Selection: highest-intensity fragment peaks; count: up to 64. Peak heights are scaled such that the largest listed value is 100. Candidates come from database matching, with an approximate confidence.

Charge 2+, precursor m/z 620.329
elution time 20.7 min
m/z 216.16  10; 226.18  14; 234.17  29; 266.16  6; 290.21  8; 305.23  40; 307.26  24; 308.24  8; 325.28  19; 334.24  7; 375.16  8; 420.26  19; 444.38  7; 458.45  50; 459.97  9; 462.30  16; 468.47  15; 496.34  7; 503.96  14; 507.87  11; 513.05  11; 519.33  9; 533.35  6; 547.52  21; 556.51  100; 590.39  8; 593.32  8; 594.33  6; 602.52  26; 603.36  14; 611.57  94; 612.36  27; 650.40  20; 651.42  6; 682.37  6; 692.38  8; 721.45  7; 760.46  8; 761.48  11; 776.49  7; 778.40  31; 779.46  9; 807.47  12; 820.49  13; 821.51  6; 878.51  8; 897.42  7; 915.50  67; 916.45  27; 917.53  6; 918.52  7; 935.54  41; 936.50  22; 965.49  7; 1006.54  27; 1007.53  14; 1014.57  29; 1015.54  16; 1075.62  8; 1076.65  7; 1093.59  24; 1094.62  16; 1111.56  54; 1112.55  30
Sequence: KPVHQMVDASK (confident)
Elemental formula: C53H90N16O16S; Theoretical neutral mass: 1238.6441 Da; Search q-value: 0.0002; Measured neutral mass: 1238.643 Da
Peak assignments: 216.16 y(2)-18; 226.18 b(2); 234.17 y(2); 305.23 y(3); 307.26 b(3)-18; 325.28 b(3); 420.26 y(4); 444.38 b(4)-18; 458.45 y(8)^2; 462.30 b(4); 468.47 b(8)^2; 503.96 b(9)^2; 507.87 y(9)^2; 519.33 y(5); 547.52 b(10)^2 or y(10)-18^2; 556.51 y(10)^2; 590.39 b(5); 611.57 p-18^2; 650.40 y(6); 651.42 y(6) isotope; 721.45 b(6); 760.46 y(7)-18; 778.40 y(7); 779.46 y(7) isotope; 820.49 b(7); 821.51 b(7) isotope; 897.42 y(8)-18; 915.50 y(8); 916.45 y(8) isotope; 918.52 b(8)-17; 935.54 b(8); 936.50 b(8) isotope; 1006.54 b(9); 1007.53 b(9) isotope; 1014.57 y(9); 1015.54 y(9) isotope; 1075.62 b(10)-18; 1093.59 b(10); 1111.56 y(10); 1112.55 y(10) isotope

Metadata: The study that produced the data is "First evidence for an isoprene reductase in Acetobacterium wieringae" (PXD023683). The sample: organism: enrichment culture (Acetobacterium wieringae and Comamonas sp.); material: cells; medium: H2/bicarbonate minimal medium; treatment: no isoprene; time: 10 days. The proteins were cleaved with trypsin. Instrument: Orbitrap Fusion Lumos (fragmentation by HCD). Low-resolution MS/MS; allow 0.5 m/z on fragment masses.